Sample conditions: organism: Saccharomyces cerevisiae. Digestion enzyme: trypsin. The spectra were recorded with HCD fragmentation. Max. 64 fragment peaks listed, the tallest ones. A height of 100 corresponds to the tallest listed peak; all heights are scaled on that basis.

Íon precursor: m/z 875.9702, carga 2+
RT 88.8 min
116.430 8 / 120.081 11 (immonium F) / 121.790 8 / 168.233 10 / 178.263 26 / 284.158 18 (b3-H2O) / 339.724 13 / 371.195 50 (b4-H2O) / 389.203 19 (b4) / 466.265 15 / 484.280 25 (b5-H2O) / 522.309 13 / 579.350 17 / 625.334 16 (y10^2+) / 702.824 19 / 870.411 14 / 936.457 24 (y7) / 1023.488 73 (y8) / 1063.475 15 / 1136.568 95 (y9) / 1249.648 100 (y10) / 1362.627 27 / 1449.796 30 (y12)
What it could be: {"STISIIISNNEEKFR": "strong"}
Modifications: none
Elemental formula: C76H127N21O26
Calculated monoisotopic mass: 1749.9261 Da
Mass error: -0.2 ppm
Share of listed intensity explained: 71%
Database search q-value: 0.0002
Neutral mass: 1749.926 Da
Stretches of unproven order: S1-I3, N9-R15